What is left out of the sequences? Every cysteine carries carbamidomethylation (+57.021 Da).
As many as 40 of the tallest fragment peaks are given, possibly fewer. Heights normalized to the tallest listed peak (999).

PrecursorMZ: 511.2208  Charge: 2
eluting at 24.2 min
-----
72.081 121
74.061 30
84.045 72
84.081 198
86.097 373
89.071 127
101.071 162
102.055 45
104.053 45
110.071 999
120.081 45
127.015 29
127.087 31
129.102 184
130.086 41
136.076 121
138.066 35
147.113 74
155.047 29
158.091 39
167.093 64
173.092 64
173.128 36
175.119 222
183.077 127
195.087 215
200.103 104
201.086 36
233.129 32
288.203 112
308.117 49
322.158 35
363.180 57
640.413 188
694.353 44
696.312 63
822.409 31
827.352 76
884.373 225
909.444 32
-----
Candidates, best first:
  HGMGFEGMR [0.99]
Monoisotopic mass: 1020.4270 Da
Explained intensity: 48%
Cleavages seen: 5 of 8
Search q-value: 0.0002
Protein match: NADP-specific glutamate dehydrogenase (gdhA, P00370)
Position in protein: 226-234
Taxon: Escherichia coli
Fragment ions:
immonium E-18: 84.045
immonium E: 102.055
immonium M: 104.053
immonium H: 110.071
immonium F: 120.081
y1-17: 158.091
a2: 167.093
y1: 175.119
b2: 195.087
b3-18: 308.117
y3: 363.180
y6: 696.312
y7: 827.352
y8: 884.373

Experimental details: The sample was taken from Escherichia coli. Experimental condition: run type: fraction series; material: cells; pool: peptides of all growth temperatures (37°C and 42°C); extract: high pH reversed-phase peptide fraction. The protein sample was treated with trypsin for digestion. MS used: Q Exactive.